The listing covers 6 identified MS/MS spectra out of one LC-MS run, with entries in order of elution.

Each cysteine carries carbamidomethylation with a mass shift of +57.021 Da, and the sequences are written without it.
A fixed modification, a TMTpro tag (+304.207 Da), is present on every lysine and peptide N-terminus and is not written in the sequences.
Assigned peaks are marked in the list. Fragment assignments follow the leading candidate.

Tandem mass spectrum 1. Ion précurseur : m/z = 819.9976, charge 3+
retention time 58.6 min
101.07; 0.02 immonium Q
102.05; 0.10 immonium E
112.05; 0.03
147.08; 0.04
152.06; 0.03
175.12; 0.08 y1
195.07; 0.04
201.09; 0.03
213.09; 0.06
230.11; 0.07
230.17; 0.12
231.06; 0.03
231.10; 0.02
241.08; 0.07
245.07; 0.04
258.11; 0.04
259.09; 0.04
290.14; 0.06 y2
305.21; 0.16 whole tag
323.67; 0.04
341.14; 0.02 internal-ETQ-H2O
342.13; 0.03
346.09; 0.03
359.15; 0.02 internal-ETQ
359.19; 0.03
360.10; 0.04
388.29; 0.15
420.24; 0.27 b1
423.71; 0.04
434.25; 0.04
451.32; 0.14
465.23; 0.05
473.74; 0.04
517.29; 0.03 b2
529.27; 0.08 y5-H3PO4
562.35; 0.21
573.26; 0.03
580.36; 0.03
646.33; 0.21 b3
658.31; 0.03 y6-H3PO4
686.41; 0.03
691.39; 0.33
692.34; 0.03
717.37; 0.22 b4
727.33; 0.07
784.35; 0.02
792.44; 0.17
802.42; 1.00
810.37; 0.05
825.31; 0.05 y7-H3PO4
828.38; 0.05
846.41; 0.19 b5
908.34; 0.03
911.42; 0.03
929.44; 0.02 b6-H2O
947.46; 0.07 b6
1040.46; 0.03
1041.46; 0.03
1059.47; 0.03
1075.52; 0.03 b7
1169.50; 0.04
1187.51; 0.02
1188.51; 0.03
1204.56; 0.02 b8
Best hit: DPEAETQEETTS[Phospho]EGS[Phospho]IDR
Reliability: probable, 90%
Other possibilities: DPEAETQEET[Phospho]TSEGS[Phospho]IDR - unlikely, 5%
The peaks do not settle the modification site.
Explained intensity: 32%

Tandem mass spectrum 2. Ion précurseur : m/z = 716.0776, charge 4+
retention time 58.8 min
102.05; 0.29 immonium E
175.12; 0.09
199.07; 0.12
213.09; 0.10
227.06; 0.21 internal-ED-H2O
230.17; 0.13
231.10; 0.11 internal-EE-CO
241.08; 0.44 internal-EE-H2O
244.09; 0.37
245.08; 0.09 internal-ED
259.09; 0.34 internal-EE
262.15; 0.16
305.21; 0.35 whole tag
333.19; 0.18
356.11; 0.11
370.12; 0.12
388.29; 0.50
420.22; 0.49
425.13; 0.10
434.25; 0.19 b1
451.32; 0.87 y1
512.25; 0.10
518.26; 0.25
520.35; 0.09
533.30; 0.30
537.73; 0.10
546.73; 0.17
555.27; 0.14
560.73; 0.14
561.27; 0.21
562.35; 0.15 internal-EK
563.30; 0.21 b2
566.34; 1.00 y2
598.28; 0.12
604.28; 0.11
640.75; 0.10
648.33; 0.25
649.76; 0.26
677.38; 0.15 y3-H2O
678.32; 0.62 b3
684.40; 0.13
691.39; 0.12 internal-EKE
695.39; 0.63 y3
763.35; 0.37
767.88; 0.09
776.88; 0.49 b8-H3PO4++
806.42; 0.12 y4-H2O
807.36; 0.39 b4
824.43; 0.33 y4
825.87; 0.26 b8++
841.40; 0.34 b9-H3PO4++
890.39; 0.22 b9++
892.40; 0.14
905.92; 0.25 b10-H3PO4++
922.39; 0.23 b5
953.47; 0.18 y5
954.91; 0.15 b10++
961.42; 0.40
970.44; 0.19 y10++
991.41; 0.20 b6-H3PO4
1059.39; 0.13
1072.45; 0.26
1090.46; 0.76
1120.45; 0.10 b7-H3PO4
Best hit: EEDEDS[Phospho]EKEEEEEDK
Reliability: confident, 98%
Other possibilities: none
Explained intensity: 56%

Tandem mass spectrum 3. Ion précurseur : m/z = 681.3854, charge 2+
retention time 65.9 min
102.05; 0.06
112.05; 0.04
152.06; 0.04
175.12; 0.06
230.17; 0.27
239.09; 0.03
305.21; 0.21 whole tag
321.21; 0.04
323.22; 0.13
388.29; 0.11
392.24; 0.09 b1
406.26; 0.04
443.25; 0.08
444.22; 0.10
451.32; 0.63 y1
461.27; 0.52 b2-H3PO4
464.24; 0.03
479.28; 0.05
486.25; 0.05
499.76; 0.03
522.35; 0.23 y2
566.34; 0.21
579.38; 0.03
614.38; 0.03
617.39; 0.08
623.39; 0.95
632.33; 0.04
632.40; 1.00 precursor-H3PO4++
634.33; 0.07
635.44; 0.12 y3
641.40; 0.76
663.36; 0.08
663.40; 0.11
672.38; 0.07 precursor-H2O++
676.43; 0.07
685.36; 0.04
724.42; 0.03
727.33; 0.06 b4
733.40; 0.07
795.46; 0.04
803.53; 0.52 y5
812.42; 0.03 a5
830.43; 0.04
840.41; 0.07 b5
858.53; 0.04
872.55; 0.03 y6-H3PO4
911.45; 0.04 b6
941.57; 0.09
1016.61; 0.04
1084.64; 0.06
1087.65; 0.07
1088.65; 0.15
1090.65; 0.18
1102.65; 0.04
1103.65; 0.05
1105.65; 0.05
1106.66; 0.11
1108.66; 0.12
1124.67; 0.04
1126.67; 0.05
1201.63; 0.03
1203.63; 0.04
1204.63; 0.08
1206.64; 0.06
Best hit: SS[Phospho]PALAK
Reliability: confident, 98%
Other possibilities: none
Explained intensity: 41%

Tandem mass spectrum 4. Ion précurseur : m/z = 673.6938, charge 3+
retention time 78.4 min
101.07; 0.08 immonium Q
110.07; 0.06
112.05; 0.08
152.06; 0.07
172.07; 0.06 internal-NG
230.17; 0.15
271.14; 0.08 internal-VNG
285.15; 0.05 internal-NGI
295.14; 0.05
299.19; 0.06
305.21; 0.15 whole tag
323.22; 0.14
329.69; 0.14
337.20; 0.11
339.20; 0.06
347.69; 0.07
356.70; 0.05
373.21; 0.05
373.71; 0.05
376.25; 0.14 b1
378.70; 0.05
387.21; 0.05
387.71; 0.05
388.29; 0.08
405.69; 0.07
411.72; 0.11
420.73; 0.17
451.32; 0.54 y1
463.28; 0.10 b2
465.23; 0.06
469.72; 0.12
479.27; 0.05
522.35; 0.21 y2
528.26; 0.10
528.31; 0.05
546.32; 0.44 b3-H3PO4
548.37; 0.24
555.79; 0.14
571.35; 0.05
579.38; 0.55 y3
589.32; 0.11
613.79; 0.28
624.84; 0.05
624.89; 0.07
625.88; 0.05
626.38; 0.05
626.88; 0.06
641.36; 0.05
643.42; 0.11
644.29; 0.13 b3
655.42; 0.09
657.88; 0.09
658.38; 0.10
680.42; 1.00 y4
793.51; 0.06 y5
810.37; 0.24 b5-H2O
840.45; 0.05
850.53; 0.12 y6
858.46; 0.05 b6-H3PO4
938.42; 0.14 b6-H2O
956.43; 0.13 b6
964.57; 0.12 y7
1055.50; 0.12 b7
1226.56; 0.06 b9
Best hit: AST[Phospho]PSQVNGITGAK
Reliability: probable, 95%
Other possibilities: none
Explained intensity: 55%

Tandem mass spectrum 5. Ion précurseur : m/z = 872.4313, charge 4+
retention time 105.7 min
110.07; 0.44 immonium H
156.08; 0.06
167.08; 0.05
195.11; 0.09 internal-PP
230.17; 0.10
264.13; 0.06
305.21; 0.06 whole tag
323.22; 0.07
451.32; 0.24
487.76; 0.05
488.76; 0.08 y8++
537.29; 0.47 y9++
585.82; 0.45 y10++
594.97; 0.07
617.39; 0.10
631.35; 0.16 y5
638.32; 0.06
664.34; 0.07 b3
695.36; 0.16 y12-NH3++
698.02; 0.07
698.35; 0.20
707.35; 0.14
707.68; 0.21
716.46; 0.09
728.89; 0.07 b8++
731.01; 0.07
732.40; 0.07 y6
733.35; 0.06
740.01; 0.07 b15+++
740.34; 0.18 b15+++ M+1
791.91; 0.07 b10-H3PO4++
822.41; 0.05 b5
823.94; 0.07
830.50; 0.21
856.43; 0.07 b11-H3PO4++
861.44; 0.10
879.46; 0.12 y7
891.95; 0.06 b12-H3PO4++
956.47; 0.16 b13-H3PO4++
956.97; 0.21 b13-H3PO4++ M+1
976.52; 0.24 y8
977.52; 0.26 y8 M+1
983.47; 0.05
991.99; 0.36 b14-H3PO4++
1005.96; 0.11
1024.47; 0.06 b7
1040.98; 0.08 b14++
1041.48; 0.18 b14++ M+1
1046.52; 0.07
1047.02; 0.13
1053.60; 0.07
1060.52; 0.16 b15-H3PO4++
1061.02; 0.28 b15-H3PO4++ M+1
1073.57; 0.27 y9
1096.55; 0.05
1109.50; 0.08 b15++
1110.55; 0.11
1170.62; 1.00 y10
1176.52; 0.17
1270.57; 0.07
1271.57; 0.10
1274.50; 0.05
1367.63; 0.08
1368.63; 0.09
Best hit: TEESASDKGS[Phospho]EAEAHVPPPFTPYVPR
Reliability: probable, 95%
Other possibilities: none
Explained intensity: 65%

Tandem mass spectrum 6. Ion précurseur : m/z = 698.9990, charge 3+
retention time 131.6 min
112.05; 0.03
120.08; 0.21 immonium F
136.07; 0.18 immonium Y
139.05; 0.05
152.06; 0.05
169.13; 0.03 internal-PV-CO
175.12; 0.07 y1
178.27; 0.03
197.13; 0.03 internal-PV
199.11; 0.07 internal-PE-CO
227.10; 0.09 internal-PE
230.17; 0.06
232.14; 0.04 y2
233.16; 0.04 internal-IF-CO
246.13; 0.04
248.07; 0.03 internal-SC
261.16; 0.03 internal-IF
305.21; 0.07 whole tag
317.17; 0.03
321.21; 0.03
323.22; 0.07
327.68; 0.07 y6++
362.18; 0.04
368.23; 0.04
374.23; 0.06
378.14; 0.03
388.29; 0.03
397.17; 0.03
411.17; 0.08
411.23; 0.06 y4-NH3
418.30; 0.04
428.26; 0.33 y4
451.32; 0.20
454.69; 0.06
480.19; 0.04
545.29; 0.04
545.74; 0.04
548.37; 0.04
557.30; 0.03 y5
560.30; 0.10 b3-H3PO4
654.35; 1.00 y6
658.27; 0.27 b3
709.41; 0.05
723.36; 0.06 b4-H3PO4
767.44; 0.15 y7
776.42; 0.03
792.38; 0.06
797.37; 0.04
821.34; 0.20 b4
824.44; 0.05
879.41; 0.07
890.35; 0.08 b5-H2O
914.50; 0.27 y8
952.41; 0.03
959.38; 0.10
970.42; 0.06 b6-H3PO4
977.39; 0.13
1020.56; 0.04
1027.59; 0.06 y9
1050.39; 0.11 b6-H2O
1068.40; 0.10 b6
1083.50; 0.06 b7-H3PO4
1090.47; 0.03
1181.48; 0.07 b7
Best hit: S[Phospho]GEYSCIFLPEPVGR
Reliability: confident, 99%
Other possibilities: none
Explained intensity: 69%

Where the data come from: Phosphoproteomics runs (pSer/pThr/pTyr) of TMT-labelled multiplexed samples, acquired in several TMT batches, each fractionated before LC-MS. Sample details: fraction: 1. Protease used: trypsin. Fragmentation = HCD.